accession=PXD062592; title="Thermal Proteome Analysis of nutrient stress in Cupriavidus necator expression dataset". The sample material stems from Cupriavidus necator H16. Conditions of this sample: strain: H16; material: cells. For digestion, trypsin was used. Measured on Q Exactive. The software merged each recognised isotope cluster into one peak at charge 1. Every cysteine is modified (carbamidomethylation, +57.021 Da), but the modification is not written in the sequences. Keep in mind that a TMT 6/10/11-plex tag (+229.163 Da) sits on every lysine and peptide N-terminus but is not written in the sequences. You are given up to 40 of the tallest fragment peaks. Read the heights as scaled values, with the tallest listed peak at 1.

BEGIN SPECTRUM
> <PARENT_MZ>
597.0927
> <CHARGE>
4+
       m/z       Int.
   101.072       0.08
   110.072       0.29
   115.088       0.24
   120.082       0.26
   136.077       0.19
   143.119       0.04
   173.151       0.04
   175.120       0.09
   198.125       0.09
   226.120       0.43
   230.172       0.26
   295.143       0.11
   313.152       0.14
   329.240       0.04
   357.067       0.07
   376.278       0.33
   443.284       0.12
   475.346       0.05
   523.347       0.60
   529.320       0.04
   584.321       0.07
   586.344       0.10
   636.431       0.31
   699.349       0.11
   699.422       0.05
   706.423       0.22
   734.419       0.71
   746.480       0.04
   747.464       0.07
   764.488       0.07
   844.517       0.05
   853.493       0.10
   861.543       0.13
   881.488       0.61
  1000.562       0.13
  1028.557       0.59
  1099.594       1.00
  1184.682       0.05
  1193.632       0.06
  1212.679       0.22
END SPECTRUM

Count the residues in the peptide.
A total of 17 residues.

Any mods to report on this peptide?
No, none to report.

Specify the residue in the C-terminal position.
Lysine, K.

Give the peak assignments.
1099.59 b8, 734.42 b5, 881.49 b6, 523.35 y2, 1028.56 b7, 226.12 internal-PQ, 376.28 y1, 636.43 y3, 110.07 immonium H, 120.08 immonium F, 230.17 whole tag, 706.42 a5, 1212.68 b9, 313.15 internal-PQS, 861.54 y5, 1000.56 a7, 443.28 b2, 295.14 internal-PQS-H2O, 853.49 a6, 198.13 internal-PQ-CO, 101.07 immonium Q, 747.46 y4-NH3, 764.49 y4, 844.52 y5-NH3, 1184.68 a9, 746.48 y4-H2O, 329.24 b1

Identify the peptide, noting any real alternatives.
VNPGHFFALPQSPQIFK (99%)

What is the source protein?
Aspartate--tRNA(Asp/Asn) ligase (aspS, Q0KEG8), residues 186 to 202.

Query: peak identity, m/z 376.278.
The peak at m/z 376.278 is y1: the last residue (K), charge 1+.

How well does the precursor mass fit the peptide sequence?
Expected m/z 597.0925; deviation +0.3 ppm.

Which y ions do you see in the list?
y1, y2, y3, y4 and y5.